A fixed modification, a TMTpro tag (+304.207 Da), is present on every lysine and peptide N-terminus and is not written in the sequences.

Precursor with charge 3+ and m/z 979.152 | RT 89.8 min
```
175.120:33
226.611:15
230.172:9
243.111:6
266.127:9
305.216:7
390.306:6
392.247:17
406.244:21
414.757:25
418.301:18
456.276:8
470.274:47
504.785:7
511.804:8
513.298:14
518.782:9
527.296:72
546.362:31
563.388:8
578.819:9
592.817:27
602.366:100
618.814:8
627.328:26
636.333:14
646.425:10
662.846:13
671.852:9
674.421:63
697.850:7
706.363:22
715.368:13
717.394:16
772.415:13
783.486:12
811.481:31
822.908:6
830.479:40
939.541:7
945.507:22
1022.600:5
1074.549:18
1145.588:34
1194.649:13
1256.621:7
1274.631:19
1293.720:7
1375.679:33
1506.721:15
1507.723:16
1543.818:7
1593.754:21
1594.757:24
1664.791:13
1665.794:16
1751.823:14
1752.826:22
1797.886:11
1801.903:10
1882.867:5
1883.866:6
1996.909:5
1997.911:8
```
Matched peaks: 175.120: y1+ | 602.366: y6+ | 717.394: y7+ | 830.479: y8+ | 945.507: y9+ | 1074.549: y10+ | 1145.588: y11+ | 1274.631: y12+ | 1375.679: y13+ | 1506.721: y14+ | 1593.754: y15+ | 1664.791: y16+ | 1751.823: y17+ | 1882.867: y18+ | 1996.909: y19+ | 418.301: b1+ | 546.362: b2+ | 674.421: b3+ | 811.481: b4+ | 406.244: b4++ | 939.541: b5+ | 470.274: b5++ | 527.296: b6++ | 592.817: b7++ | 636.333: b8++ | 671.852: b9++ | 715.368: b10++ | 1256.621: y12-H2O+ | 518.782: b6-NH3++ | 627.328: b8-H2O++ | 662.846: b9-H2O++ | 706.363: b10-H2O++ | 390.306: a1+ | 646.425: a3+ | 783.486: a4+ | 243.111: internal QN | 266.127: internal QH | 305.216: whole tag | 1507.723: y14+ isotope | 1594.757: y15+ isotope | 1665.794: y16+ isotope | 1752.826: y17+ isotope | 1883.866: y18+ isotope | 1997.911: y19+ isotope
Match: LQQHQNMSASMTEAEDLDGGSLLR
Est. probability: 0.99
Share of listed intensity explained: 82%
Bonds covered: 19 of 23
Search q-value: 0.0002
Protein: Exocyst complex component 1 (Exoc1, Q8R3S6)
Position in protein: 539-562
Protein's organism: Mus musculus
Order not shown by the fragments: G19-L23

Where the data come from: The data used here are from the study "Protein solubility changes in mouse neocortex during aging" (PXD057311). The sample was taken from Mus musculus. The sample: run type: fraction series; material: neocortex; fraction: basic pH fraction 54. The proteins were cleaved with trypsin. Which instrument and fragmentation? Orbitrap Exploris 480 and HCD.